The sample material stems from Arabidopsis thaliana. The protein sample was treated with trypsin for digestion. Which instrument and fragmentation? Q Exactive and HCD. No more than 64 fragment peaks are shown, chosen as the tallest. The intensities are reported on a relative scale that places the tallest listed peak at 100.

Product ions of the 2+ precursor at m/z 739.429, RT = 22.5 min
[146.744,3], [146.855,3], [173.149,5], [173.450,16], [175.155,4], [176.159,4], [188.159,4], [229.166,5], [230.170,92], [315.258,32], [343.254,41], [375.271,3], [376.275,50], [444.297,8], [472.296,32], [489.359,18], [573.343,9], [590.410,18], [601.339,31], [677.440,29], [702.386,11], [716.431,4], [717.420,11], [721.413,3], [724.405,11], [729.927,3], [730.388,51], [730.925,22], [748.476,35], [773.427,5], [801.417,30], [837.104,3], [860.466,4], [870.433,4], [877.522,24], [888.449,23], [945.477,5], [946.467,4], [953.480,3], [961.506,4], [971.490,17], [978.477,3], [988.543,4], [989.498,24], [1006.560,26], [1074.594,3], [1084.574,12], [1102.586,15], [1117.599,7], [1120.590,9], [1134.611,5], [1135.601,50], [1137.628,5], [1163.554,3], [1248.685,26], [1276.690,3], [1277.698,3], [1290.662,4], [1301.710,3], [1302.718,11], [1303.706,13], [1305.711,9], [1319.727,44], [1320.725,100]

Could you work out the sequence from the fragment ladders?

Precursor (2+) at m/z 739.429: neutral mass 1476.843 Da.

y ions: C-terminus first, starting mass water plus a proton (19.018):
y1 376.275: +357.257 = K(+229.16)
y2 489.359: +113.084 = L/I
y3 590.410: +101.051 = T
y4 677.440: +87.030 = S
y5 748.476: +71.036 = A
y6 877.522: +129.046 = E
y7 1006.560: +129.038 = E
y8 1135.601: +129.041 = E
Gap from the last y ion to MH+: 342.25 = L/I with the terminal +229.16

b series from the N-terminal end, starting value H+ (1.007):
b1 343.254: +342.247 = L/I with the terminal +229.16
b2 472.296: +129.042 = E
b3 601.339: +129.043 = E
b4 730.388: +129.049 = E
b5 801.417: +71.029 = A
b6 888.449: +87.032 = S
b7 989.498: +101.049 = T
b8 1102.586: +113.088 = L/I
Last b ion to whole peptide (MH+, less water): 357.25 = K(+229.16)

The spectrum matches [+229.1629]-IEEEASTLK[+229.1629], whose calculated mass is 1476.844 Da. Caveat: nothing in these steps tells L from I.

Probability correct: 0.99
Peaks accounted for:
- whole tag, 230.170
- b4, 730.388
- y8, 1135.601
- y1, 376.275
- b1, 343.254
- y5, 748.476
- a1, 315.258
- b2, 472.296
- b3, 601.339
- b5, 801.417
- y4, 677.440
- y7, 1006.560
- b7, 989.498
- y6, 877.522
- b6, 888.449
- y2, 489.359
- y3, 590.410
- b7-H2O, 971.490
- b8, 1102.586
- b8-H2O, 1084.574
- a4, 702.386
- a3, 573.343
- a2, 444.297
- y8-H2O, 1117.599
- a5, 773.427
- b6-H2O, 870.433
- a7, 961.506
- y7-H2O, 988.543
- a8, 1074.594